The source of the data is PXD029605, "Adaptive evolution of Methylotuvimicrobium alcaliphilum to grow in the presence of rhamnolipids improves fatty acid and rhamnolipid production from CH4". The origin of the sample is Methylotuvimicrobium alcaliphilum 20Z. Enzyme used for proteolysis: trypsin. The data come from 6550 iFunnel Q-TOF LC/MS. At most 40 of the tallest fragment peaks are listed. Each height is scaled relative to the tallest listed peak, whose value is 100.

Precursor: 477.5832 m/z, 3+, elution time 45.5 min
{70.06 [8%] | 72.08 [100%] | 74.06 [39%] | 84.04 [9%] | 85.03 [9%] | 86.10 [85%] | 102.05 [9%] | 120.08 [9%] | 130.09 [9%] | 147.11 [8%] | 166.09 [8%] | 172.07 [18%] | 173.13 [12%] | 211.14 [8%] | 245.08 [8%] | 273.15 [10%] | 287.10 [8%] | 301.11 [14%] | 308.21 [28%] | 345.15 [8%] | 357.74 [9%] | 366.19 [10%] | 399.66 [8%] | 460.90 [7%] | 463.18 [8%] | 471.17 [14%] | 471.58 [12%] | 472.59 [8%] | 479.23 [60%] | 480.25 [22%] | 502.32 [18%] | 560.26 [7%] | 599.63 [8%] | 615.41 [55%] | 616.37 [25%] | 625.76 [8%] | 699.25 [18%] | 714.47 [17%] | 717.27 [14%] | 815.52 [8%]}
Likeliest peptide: NGEADETVLELIK
Chance of being right: 0.99
Modified residues: none | Precursor error: -1.6 ppm | Matched intensity: 64% | Backbone bonds with an ion: 7 of 12 | From protein: Uncharacterized protein (MEALZ_1979, G4T312) | Residues the ladder does not order: N1-G2, A4-E6, E10-I12
Peak annotations: 72.08 = immonium V | 74.06 = y(1)++ | 84.04 = immonium E-H2O | 86.10 = immonium L/I | 102.05 = immonium E | 130.09 = y(1)-NH3 | 147.11 = y(1) | 172.07 = b(2) | 245.08 = int DE | 301.11 = b(3) | 308.21 = y(5)++ | 357.74 = y(6)++ | 471.58 = precursor-H2O+++ | 502.32 = y(4) | 615.41 = y(5) | 699.25 = b(7)-H2O | 714.47 = y(6) | 717.27 = b(7) | 815.52 = y(7)